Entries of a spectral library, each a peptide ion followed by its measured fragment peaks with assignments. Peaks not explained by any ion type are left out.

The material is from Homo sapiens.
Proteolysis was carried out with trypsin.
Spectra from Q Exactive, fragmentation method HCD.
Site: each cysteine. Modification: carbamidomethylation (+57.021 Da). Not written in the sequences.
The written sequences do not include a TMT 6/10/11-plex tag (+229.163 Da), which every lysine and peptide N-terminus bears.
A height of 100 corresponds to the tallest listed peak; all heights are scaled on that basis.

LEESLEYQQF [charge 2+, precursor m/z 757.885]
101.0709 8 Imm-Q
102.0549 5 Imm-E
120.0807 9 Imm-F
136.0756 57 Imm-Y
166.0862 14 y1
230.1703 11 whole tag
257.1245 4 int QQ
276.1344 31 y2-H2O
277.1184 25 y2-NH3
292.1294 14 int YQ
315.2599 4 a1
343.2547 11 b1
404.1930 7 y3-H2O
444.3033 4 a2
472.2979 17 b2
573.3462 7 a3
601.3410 27 b3
660.3781 5 a4
670.3629 19 b4-H2O
688.3731 58 b4
773.4629 18 a5
783.4467 11 b5-H2O
801.4579 47 b5
902.5051 20 a6
930.5004 100 b6
1065.5684 5 a7
1093.5638 12 b7
1221.6187 4 b8
Estimated confidence: 0.99

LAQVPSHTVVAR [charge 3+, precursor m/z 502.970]
101.0710 4 Imm-Q
110.0713 64 Imm-H
158.0925 5 y1-NH3
175.1191 18 y1
200.1032 3 int AQ
201.1236 4 int TV
225.0985 5 int SH
229.1297 6 y2-NH3
230.1704 13 whole tag
239.1141 5 int HT
246.1564 4 y2
315.2598 5 a1
328.1982 5 y3-NH3
332.6985 15 y6-H2O^2
341.7037 7 y6^2
343.2549 15 b1
345.2249 8 y3
376.2145 5 y7-H2O^2
385.2199 3 y7^2
386.2972 4 a2
414.2924 43 b2
424.7407 3 y8-H2O^2
433.7461 5 y8^2
444.2941 16 y4
514.3563 15 a3
523.3043 5 b8-H2O^2
527.3303 3 y5-H2O
542.3513 100 b3
545.3413 43 y5
613.4249 11 a4
641.4201 36 b4
664.3899 4 y6-H2O
682.4005 14 y6
751.4220 6 y7-H2O
769.4330 18 y7
797.5100 3 a6
807.4941 5 b6-H2O
825.5049 9 b6
848.4747 9 y8-H2O
866.4854 38 y8
Estimated confidence: 0.99

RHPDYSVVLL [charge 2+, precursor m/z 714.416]
136.0756 7 Imm-Y
185.1648 9 int VL-CO
213.0871 3 int PD
213.1596 4 int VL
230.1702 13 whole tag
245.1860 11 y2
386.2723 9 b1
441.2274 3 b5-NH3^2
449.7409 14 b5^2
484.2517 42 b6-H2O^2
484.7438 12 b6-NH3^2
493.2572 100 b6^2
506.3051 9 b2-NH3
523.3314 6 b2
533.7859 16 b7-H2O^2
542.7914 84 b7^2
592.3260 40 b8^2
648.8669 6 b9^2
718.3837 4 b4-NH3
735.4116 15 b4
898.4705 3 b5
957.5121 6 a6
967.4968 9 b6-H2O
968.4801 3 b6-NH3
985.5075 13 b6
1056.5802 31 a7
1084.5754 22 b7
1155.6497 22 a8
1183.6429 8 b8
Estimated confidence: 0.99

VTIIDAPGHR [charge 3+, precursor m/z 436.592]
110.0713 15 Imm-H
112.0870 1 Imm-R-NH3
155.0815 2 int PG
158.0925 6 y1-NH3
167.0928 2 int GH-CO
175.1191 36 y1
195.0878 8 int GH
201.1237 1 int ID-CO
229.1185 8 int ID
230.1704 17 whole tag
233.6299 26 y4^2
292.1407 7 int PGH
295.1516 8 y2-NH3
301.2440 13 a1
312.1781 8 y2
329.2390 32 b1
352.1731 7 y3-NH3
363.1779 2 int APGH
369.1996 34 y3
402.2919 8 a2
412.2763 15 b2-H2O
430.2870 100 b2
448.2416 3 y4-H2O
449.2259 15 y4-NH3
466.2523 65 y4
515.3763 23 a3
520.2628 4 y5-NH3
525.3607 14 b3-H2O
537.2897 38 y5
543.3711 71 b3
634.3058 3 y6-H2O
635.2906 2 y6-NH3
652.3167 26 y6
656.4556 9 b4
765.4013 2 y7
771.4824 35 b5
Estimated confidence: 0.99